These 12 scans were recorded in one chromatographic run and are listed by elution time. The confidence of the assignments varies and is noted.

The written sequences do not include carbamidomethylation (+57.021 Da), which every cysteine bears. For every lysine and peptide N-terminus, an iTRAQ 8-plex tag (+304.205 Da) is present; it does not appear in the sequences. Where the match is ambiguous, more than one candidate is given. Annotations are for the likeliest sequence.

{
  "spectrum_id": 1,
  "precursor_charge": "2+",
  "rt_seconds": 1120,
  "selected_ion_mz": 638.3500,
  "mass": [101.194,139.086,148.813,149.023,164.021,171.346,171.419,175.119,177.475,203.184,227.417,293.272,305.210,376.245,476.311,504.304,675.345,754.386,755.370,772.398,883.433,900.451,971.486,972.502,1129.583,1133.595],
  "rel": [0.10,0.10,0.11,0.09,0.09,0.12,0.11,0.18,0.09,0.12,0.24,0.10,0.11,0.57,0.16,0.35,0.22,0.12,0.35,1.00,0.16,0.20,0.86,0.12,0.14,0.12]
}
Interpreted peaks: -
Assignment: unknown

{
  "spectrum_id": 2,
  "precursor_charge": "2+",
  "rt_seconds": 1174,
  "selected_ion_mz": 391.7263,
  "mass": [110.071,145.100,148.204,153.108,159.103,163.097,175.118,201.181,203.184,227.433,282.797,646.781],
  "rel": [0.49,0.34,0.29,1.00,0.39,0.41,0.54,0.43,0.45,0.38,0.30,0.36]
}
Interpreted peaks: -
Assignment: unknown

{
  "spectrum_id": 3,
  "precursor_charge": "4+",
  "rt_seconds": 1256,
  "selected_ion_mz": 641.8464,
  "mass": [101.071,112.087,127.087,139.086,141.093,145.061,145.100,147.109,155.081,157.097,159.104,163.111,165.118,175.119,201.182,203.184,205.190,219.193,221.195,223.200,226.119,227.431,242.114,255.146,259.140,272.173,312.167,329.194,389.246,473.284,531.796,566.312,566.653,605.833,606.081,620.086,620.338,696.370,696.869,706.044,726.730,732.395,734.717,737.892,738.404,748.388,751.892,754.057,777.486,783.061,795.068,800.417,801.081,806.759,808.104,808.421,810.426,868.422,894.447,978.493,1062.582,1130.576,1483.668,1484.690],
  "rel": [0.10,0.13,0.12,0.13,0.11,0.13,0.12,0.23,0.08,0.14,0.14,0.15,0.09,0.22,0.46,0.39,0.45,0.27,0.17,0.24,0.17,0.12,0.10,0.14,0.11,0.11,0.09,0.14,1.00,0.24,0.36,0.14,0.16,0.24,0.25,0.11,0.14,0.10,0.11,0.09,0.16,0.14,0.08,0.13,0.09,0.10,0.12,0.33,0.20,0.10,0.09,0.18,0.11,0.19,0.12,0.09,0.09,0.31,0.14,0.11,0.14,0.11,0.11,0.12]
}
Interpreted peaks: -
Assignment: unassigned

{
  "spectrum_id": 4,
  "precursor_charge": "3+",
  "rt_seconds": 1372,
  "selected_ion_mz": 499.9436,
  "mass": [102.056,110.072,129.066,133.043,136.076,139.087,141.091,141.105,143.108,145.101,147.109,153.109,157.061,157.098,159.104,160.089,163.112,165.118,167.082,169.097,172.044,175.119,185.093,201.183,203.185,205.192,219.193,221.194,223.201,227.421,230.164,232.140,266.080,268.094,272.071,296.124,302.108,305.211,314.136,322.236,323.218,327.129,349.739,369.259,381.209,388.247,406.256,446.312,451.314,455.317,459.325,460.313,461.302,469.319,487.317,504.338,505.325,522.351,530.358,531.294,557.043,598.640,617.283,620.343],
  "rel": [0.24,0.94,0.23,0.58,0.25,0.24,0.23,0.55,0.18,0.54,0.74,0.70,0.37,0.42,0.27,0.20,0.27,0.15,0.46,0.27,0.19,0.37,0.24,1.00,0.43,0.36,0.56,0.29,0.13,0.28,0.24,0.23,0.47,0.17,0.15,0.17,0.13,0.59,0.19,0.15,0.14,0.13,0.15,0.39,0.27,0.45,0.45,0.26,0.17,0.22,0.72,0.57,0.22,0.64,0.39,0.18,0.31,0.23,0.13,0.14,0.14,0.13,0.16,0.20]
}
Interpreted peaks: -
Assignment: no peptide assigned

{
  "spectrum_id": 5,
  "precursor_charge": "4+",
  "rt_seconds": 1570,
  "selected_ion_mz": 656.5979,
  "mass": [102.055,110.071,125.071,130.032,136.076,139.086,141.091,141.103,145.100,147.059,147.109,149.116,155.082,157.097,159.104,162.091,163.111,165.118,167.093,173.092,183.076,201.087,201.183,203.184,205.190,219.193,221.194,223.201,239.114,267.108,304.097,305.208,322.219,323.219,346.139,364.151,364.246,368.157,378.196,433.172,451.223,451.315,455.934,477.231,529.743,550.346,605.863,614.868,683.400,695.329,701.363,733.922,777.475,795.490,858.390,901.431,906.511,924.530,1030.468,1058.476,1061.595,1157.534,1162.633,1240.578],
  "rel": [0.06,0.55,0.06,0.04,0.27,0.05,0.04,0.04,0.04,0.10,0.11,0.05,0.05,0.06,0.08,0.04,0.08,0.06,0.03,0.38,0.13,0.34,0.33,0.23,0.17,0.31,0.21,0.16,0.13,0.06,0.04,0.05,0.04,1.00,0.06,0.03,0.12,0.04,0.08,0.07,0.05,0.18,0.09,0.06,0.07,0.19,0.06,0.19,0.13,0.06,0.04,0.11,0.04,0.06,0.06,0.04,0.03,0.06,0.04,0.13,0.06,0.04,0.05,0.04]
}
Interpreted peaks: -
Assignment: unassigned

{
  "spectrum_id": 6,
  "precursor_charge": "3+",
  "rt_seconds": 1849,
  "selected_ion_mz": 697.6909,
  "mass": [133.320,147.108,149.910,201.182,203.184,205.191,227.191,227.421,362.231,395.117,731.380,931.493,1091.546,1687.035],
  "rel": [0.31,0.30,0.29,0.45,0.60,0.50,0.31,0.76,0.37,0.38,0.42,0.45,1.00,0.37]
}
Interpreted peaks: -
Assignment: none found

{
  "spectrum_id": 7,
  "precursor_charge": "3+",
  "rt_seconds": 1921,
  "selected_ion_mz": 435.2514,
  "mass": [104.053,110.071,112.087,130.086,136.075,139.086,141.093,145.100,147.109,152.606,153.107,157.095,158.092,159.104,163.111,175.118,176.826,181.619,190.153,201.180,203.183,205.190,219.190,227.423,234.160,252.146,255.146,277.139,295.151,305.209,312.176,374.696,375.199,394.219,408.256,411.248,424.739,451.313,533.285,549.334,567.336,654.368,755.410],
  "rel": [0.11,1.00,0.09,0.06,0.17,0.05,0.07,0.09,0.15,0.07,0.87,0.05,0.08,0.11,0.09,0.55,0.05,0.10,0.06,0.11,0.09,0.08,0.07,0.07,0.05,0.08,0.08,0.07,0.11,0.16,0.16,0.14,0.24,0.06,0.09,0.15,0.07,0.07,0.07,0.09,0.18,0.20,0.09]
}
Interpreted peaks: 110.071 -> Imm-H, 175.118 -> y1, 654.368 -> y6, 567.336 -> y5, 305.209 -> intact tag, 312.176 -> y2, 411.248 -> y3, 104.053 -> Imm-M, 295.151 -> y2-NH3, 112.087 -> Imm-R-NH3, 408.256 -> a1, 755.410 -> y7, 549.334 -> b2, 158.092 -> y1-NH3, 394.219 -> y3-NH3, 157.095 -> int GV
Assignment: MLTSGVVHR (90%)
PTMs: only the fixed ones
Calculated monoisotopic mass: 1302.7385 Da

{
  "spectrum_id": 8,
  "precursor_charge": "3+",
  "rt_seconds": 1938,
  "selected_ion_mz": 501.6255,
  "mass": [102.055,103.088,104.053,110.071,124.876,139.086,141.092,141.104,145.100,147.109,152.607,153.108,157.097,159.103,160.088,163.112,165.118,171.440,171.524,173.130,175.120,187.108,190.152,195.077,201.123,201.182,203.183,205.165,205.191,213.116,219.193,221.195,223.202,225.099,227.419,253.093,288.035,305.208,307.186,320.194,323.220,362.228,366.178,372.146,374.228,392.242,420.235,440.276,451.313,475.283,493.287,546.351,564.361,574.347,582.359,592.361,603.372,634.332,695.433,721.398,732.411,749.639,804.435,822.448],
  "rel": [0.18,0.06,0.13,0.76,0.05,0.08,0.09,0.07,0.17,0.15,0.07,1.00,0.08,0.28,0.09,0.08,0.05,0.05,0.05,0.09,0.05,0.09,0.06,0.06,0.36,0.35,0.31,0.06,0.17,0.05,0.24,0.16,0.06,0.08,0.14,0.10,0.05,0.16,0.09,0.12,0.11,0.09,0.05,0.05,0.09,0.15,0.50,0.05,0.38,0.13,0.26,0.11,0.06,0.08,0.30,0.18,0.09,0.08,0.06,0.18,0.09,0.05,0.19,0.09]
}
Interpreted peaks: 451.313 -> y1, 582.359 -> y2, 493.287 -> b2, 804.435 -> b5-H2O, 721.398 -> b4, 102.055 -> Imm-E, 592.361 -> b3, 392.242 -> b1, 475.283 -> b2-H2O, 104.053 -> Imm-M, 822.448 -> b5, 574.347 -> b3-H2O, 564.361 -> a3
Assignment: STVETVMK (95%)
PTMs: only the fixed ones
Calculated monoisotopic mass: 1501.8635 Da
Source protein: Probable ATP-dependent RNA helicase DHX35 (DHX35, A0A452FVB4)

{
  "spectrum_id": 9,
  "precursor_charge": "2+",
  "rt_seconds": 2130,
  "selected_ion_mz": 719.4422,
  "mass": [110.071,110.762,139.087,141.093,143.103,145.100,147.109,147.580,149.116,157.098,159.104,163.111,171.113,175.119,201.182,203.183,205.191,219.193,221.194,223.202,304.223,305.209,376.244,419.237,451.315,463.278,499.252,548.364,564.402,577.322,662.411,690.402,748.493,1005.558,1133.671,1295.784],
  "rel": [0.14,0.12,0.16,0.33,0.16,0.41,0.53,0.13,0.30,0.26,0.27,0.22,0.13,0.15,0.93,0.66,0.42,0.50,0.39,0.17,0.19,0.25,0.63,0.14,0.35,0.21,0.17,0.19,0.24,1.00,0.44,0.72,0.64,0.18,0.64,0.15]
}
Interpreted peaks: 577.322 -> b3, 690.402 -> b4, 748.493 -> y4, 376.244 -> b1, 662.411 -> a4, 451.315 -> y1, 305.209 -> intact tag, 564.402 -> y2, 463.278 -> b2
Assignment: ASNLPSLK (90%)
PTMs: only the fixed ones
Calculated monoisotopic mass: 1436.8812 Da

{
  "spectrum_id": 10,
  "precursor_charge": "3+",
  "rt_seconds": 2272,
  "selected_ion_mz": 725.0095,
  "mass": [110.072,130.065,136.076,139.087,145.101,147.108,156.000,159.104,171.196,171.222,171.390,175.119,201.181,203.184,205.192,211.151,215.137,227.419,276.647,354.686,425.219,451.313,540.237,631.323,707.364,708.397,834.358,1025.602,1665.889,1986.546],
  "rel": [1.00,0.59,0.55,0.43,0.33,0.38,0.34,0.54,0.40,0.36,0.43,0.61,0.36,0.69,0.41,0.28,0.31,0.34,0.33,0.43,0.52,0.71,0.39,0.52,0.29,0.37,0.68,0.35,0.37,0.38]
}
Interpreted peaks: -
Assignment: unidentified

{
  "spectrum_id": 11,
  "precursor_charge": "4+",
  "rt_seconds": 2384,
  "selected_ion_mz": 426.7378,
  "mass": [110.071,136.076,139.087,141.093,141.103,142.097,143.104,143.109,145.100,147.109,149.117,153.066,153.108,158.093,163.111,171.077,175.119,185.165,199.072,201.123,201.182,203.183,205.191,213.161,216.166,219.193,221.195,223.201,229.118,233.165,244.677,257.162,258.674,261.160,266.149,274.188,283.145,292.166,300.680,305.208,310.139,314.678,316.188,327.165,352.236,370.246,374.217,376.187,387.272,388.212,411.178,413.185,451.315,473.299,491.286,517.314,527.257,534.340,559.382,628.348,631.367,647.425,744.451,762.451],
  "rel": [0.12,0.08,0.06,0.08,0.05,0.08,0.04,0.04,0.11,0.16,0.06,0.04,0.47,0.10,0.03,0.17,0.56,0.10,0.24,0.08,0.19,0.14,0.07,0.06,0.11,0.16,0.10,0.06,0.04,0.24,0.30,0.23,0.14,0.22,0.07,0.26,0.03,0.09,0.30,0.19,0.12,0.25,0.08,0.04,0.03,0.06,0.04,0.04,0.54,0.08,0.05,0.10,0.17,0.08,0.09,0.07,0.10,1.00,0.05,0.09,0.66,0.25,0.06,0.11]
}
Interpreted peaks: 314.678 -> b2++, 451.315 -> y1, 110.071 -> Imm-H, 527.257 -> b5++, 628.348 -> b2, 491.286 -> b1, 136.076 -> Imm-Y, 388.212 -> b3++
Assignment: WHFYDTVK (55%)

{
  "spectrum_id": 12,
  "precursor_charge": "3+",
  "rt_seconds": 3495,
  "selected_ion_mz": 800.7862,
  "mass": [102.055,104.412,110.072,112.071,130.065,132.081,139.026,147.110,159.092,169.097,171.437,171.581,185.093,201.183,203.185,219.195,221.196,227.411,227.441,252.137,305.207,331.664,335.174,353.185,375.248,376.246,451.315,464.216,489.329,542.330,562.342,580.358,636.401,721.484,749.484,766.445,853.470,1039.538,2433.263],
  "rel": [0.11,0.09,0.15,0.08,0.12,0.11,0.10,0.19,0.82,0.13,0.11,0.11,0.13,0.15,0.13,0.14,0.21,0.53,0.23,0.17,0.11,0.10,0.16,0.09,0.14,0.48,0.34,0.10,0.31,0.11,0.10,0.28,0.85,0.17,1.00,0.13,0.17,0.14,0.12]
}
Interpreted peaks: 749.484 -> b4, 636.401 -> b3, 159.092 -> Imm-W, 376.246 -> b1, 451.315 -> y1, 489.329 -> b2, 580.358 -> y2, 721.484 -> a4, 853.470 -> y4, 1039.538 -> y5, 766.445 -> y3, 169.097 -> int PA, 102.055 -> Imm-E, 562.342 -> y2-H2O
Assignment: AIFLPATTEIWSWEK (99%)
PTMs: only the fixed ones
Calculated monoisotopic mass: 2399.3350 Da

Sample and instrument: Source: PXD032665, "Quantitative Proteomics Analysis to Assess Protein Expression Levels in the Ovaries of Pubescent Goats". Sample organism: Capra hircus. Protease for the digest: trypsin. The measurements were made on Q Exactive HF.